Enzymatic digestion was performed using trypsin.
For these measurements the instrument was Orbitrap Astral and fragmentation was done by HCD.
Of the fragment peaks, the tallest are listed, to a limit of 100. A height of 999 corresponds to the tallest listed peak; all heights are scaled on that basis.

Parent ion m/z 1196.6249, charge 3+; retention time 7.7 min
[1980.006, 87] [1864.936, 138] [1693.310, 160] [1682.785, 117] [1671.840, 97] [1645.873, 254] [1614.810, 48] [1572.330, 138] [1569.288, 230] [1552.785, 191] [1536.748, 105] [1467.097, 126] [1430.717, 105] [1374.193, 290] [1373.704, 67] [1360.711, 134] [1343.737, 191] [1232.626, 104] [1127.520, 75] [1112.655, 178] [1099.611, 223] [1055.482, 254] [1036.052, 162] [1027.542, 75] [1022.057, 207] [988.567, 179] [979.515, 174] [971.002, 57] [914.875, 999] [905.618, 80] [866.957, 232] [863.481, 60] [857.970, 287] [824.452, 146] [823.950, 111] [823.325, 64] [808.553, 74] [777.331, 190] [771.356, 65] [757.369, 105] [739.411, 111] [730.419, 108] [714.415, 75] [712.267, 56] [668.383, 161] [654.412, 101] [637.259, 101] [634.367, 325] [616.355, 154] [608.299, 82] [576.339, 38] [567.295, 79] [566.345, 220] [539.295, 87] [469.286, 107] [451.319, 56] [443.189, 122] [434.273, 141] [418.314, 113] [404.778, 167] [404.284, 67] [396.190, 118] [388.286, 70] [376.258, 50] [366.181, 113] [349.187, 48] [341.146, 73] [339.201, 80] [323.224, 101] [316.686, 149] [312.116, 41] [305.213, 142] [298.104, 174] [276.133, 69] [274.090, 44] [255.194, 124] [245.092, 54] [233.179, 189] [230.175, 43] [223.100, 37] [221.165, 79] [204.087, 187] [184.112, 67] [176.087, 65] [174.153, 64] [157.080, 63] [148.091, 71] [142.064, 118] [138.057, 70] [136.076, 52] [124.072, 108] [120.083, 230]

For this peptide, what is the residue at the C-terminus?
Lysine [K].

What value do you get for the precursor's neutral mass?
3586.853 Da, calculated as (m/z − 1.00728) × 3.

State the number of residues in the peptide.
Length: 23 residues.

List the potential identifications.
(tmtpro)-AK(tmtpro)PTC(cam)TTYNSPQLSAQENFQFDK(tmtpro) (prob. 99%)

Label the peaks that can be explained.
[(451.32, "y1"), (566.35, "y2"), (1430.72, "y9"), (808.55, "b2"), (404.78, "b2^2+"), (634.37, "b6^2+"), (1645.87, "b9"), (866.96, "b10^2+"), (979.52, "b12^2+"), (1036.05, "b13^2+"), (1374.19, "b19^2+"), (1569.29, "b22^2+"), (824.45, "y4-NH3"), (971.00, "b12-NH3^2+"), (1027.54, "b13-NH3^2+"), (339.20, "int(PQL)"), (443.19, "int(AQEN)"), (120.08, "immonium F"), (136.08, "immonium Y"), (305.21, "whole tag")]

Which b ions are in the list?
b2, b6, b9, b10, b12, b13, b19 and b22.

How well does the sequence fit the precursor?
The mass error is -0.5 ppm, as the calculated m/z is 1196.6255.